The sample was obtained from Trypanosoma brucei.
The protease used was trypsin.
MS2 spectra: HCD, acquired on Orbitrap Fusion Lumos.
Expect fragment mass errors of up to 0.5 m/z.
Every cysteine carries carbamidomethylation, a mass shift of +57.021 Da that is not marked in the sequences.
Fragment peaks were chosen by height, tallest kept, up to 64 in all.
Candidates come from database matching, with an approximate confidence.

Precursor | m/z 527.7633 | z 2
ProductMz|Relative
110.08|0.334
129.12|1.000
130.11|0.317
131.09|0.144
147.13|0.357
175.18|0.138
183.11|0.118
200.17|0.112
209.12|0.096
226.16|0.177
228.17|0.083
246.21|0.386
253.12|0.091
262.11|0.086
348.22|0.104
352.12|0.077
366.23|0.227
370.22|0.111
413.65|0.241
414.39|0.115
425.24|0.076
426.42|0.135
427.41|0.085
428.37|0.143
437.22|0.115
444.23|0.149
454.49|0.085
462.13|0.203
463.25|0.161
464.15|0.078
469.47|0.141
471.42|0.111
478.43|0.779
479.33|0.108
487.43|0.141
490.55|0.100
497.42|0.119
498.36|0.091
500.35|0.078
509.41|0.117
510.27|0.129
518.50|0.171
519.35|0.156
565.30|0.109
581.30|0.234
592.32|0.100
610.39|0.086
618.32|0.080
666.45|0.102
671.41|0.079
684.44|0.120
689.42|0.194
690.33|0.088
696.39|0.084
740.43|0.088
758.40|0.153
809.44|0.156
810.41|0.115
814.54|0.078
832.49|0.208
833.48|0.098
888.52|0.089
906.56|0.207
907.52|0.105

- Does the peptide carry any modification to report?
  No.

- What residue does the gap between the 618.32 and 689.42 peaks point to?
  The peaks are 71.10 apart, matching alanine (A) with residue mass 71.04.

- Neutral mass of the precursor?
  In daltons, 1053.512, from (m/z − 1.00728) × 2.

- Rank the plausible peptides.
  LDHAQEDVK (99%)

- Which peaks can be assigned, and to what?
  * 129.12 = y1-H2O
* 246.21 = y2
* 147.13 = y1
* 110.08 = immonium H
* 366.23 = b3
* 689.42 = y6
* 809.44 = b7 or y7-NH3
* 437.22 = b4
* 471.42 = y8++
* 565.30 = b5
* 348.22 = b3-H2O
* 690.33 = y6 M+1
* 228.17 = y2-H2O
* 618.32 = y5
* 671.41 = y6-H2O